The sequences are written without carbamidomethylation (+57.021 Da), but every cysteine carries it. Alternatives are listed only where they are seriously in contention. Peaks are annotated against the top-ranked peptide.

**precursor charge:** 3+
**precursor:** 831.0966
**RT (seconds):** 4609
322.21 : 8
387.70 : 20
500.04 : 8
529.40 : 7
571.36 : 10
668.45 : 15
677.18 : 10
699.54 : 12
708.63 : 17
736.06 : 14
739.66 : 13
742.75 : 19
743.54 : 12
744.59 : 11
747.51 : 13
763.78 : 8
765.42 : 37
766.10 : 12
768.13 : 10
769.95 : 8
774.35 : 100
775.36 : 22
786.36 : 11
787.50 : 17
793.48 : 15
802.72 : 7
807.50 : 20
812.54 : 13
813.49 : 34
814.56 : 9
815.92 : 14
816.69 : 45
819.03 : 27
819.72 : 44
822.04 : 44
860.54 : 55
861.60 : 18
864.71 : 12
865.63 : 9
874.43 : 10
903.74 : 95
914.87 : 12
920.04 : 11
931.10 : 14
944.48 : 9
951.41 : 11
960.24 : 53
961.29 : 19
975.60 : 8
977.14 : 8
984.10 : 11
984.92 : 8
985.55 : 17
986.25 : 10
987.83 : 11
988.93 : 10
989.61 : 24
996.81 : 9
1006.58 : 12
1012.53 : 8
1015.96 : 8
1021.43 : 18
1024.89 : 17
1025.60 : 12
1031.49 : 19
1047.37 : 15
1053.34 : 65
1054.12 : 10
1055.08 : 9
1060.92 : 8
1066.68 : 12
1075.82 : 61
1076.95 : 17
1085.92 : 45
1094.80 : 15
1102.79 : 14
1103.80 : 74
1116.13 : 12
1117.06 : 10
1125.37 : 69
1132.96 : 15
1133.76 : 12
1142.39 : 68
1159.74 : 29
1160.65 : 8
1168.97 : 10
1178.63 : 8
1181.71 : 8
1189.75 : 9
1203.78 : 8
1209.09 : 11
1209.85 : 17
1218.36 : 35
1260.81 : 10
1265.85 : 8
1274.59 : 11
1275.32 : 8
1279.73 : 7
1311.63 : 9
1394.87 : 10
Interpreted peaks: 860.54 -> y8; 989.61 -> y9; 1203.78 -> y11; 1260.81 -> y12; 699.54 -> y13²⁺; 763.78 -> y14²⁺; 985.55 -> y17²⁺; 1085.92 -> y19²⁺; 1142.39 -> y20²⁺; 322.21 -> b3; 816.69 -> b14²⁺; 807.50 -> b14-H2O²⁺ or y21³⁺; 1102.79 -> b20²⁺ or y10; 861.60 -> y8+i
Proposed peptides:
* AHIEAWEKEHGTIEPGTFVALR: 99%
Modified residues: none
Theoretical neutral mass: 2490.2656 Da
Protein match: Uncharacterized protein (NWMN_0347, A0A0H3K6W6)
Protein positions: 111-132
Species: Staphylococcus aureus
Measured neutral mass: 2490.268 Da

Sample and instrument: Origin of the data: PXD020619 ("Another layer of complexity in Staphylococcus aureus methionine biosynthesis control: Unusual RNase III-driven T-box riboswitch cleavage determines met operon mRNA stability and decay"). This sample is of Staphylococcus aureus subsp. aureus str. Newman origin. The sample: strain: Newman; material: cells; medium: chemically defined medium without methionine; treatment: methionine addition after methionine deprivation; dose: 10 mM methionine; time: 240 min after methionine addition; method: Orbitrap Elite, label-free. Protease for the digest: trypsin. The experiment used CID for fragmentation. Low-resolution MS/MS; allow 0.5 m/z on fragment masses.